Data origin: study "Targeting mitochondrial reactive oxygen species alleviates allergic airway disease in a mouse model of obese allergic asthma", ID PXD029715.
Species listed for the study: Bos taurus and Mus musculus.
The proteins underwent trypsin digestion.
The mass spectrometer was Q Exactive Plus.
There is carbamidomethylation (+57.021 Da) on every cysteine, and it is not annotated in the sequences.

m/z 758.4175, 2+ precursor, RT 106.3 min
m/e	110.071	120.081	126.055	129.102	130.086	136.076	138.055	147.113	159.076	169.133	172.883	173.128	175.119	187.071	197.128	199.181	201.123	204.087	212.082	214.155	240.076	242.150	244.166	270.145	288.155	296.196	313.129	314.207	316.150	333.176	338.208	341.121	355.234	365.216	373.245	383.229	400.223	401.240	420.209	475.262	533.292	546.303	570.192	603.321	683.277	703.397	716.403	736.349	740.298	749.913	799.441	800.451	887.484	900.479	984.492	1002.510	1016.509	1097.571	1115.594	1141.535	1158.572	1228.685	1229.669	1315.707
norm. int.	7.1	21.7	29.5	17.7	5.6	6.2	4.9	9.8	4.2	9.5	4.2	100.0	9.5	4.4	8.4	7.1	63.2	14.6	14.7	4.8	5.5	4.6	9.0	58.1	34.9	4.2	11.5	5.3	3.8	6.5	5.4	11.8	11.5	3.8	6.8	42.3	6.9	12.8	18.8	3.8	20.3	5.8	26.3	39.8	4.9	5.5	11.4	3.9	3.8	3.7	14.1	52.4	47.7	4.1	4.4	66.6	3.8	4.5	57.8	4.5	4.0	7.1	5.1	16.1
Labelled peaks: {"147.113": "y1", "333.176": "y3", "420.209": "y4", "533.292": "y5", "703.397": "y7", "800.451": "y8", "887.484": "y9", "1002.510": "y10", "1115.594": "y11", "1228.685": "y12", "1315.707": "y13", "201.123": "b2", "288.155": "b3", "401.240": "b4", "129.102": "y1-H2O", "130.086": "y1-NH3", "316.150": "y3-NH3", "984.492": "y10-H2O", "270.145": "b3-H2O", "383.229": "b4-H2O", "173.128": "a2", "373.245": "a4", "159.076": "internal-GE-CO", "187.071": "internal-GE", "296.196": "internal-ISI-H2O", "314.207": "internal-ISI"}
Call: SISIIDSPGILSGEK
Reliability: 99%
Modifications: none
Precursor mass error: +0.8 ppm
Residues whose order the peaks leave open: S1-I2, G9-I10, G13-E14